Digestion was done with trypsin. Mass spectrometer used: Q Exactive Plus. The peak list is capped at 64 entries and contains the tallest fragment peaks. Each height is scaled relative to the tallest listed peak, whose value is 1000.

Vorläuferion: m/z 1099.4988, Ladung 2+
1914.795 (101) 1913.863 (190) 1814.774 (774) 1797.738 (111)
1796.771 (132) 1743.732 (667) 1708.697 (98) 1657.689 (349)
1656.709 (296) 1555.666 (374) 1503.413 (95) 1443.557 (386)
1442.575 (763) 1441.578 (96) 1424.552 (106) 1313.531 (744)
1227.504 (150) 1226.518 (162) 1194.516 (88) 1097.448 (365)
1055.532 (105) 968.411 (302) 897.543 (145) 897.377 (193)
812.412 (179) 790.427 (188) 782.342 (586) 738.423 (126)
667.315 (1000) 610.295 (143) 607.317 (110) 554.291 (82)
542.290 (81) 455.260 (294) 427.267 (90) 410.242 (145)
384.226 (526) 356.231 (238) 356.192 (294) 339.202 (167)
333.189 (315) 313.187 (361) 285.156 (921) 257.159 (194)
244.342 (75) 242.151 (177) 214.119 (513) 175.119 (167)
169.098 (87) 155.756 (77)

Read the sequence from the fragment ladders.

The neutral mass of the precursor (m/z 1099.4988, 2+) is 2196.983 Da.

y series read C-terminus first; origin at water plus a proton (19.018):
y1 175.119: +156.101 = R
y3 333.189: +158.070 = a gap (could be A + S, or G + T, in either order)
y 610.295: +277.106 = a gap (could be N + Y, in either order)
y 667.315: +57.020 = G
y 782.342: +115.027 = maybe D
y 897.377: +115.035 = D
y 968.411: +71.034 = A
y 1097.448: +129.037 = E
y 1313.531: +216.083 = a gap (could be C + L/I, or D + T, or E + S, in either order)
y 1442.575: +129.044 = E
y 1555.666: +113.091 = L/I
y 1656.709: +101.043 = T
y 1743.732: +87.023 = S
y 1814.774: +71.042 = A
Gap between the last y ion and the whole peptide (MH+): 383.22 = residues not identified by this step

b series, read from the N-terminus, beginning at a proton (1.007):
b 214.119: +213.112 = a gap (could be G + R, or N + V, in either order)
b 285.156: +71.037 = A
b 384.226: +99.070 = V
b 455.260: +71.034 = A
b 542.290: +87.030 = S

Result: [213.112 Da]AVASTLE[216.083 Da]EAD[115.027 Da]G[277.106 Da][158.070 Da]R, incomplete where a mass is shown. Any L could be I.

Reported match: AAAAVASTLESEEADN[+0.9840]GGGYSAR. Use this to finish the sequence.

Gap 213.112 -> AAA (213.111)
Gap 216.083 -> SE (216.075)
Gap 115.027 -> N[+0.9840] (115.027)
Gap 277.106 -> GGY (277.106)
Gap 158.070 -> SA (158.069)
The peptide's calculated mass is 2196.977 Da.

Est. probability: 99%
Ions assigned: 175.119 -> y1+, 214.119 -> b3+, 242.151 -> AAV internal, 257.159 -> a4+, 285.156 -> b4+, 313.187 -> AAAV internal, 333.189 -> y3+, 356.231 -> a5+, 384.226 -> b5+, 427.267 -> a6+, 455.260 -> b6+, 542.290 -> b7+, 610.295 -> y6+, 667.315 -> y7+, 738.423 -> b9-H2O+, 782.342 -> y8+, 897.377 -> y9+, 968.411 -> y10+, 1097.448 -> y11+, 1313.531 -> y13+, 1424.552 -> y14-H2O+, 1442.575 -> y14+, 1555.666 -> y15+, 1656.709 -> y16+, 1743.732 -> y17+, 1796.771 -> y18-H2O+, 1797.738 -> y18-NH3+, 1814.774 -> y18+, 1913.863 -> y19+